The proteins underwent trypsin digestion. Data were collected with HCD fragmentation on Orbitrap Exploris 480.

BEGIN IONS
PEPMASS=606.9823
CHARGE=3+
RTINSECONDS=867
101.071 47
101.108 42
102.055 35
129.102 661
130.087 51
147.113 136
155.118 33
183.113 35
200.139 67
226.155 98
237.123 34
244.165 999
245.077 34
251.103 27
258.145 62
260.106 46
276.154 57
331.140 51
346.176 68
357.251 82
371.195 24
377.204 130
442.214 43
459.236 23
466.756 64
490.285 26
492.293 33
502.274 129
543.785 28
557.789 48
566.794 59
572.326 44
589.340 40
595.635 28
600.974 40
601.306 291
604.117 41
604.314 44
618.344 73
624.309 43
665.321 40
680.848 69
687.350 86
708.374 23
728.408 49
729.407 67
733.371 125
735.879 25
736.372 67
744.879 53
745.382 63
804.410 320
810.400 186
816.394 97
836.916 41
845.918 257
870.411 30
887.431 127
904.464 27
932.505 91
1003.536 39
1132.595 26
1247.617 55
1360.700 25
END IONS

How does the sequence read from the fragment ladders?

Precursor at m/z 606.9823 and 3+, hence neutral mass 1817.925 Da.

y-ion ladder, read starting at the C-terminus, from H2O plus a proton (19.018):
y1 147.113: +128.095 = K
y2 276.154: +129.041 = E
y3 377.204: +101.050 = T
y4 490.285: +113.081 = L/I
y5 618.344: +128.059 = Q
y6 733.371: +115.027 = D
y7 804.410: +71.039 = A
y8 932.505: +128.095 = K
y9 1003.536: +71.031 = A
y10 1132.595: +129.059 = E
y11 1247.617: +115.022 = D
y12 1360.700: +113.083 = L/I
Going from the last y ion to the whole peptide (MH+): 458.23 = a gap, left open

The b series goes from the N-terminus, and its starting value is a proton (1.007):
b2 200.139: +199.132 = a gap consistent with A + K
b4 459.236: +259.097 = a gap consistent with C + R, or M + Q
b5 572.326: +113.090 = L/I
b6 687.350: +115.024 = D
b7 816.394: +129.044 = E
b8 887.431: +71.037 = A

What the steps support is (199.132 Da)(259.097 Da)LDEAKADQLTEK; they leave the rest open. Mass does not tell L from I, so L stands for either.

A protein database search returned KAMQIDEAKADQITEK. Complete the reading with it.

KA weighs 199.132, for the gap of 199.132.
MQ weighs 259.099, for the gap of 259.097.
Total: 1817.919 Da calculated, 1817.925 Da from the precursor.

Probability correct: 0.99
Peak assignments:
  101.071 Q immonium
  101.108 a1
  102.055 E immonium
  129.102 y1-H2O
  130.087 y1-NH3
  147.113 y1
  183.113 b2-NH3
  200.139 b2
  245.077 internal DE
  258.145 y2-H2O
  260.106 internal MQ
  276.154 y2
  377.204 y3
  442.214 b4-NH3
  459.236 b4
  466.756 y8^2
  490.285 y4
  502.274 y9^2
  543.785 b10^2
  557.789 y10-H2O^2
  566.794 y10^2
  572.326 b5
  600.974 prec-H2O^3
  601.306 b11^2
  618.344 y5
  624.309 y11^2
  665.321 b12^2
  680.848 y12^2
  687.350 b6
  733.371 y6
  735.879 y13-H2O^2
  736.372 y13-NH3^2
  744.879 y13^2
  745.382 y13^2+i
  804.410 y7
  810.400 y14^2
  816.394 b7
  836.916 b15^2
  845.918 y15^2
  870.411 b8-NH3
  887.431 b8
  932.505 y8
  1003.536 y9
  1132.595 y10
  1247.617 y11
  1360.700 y12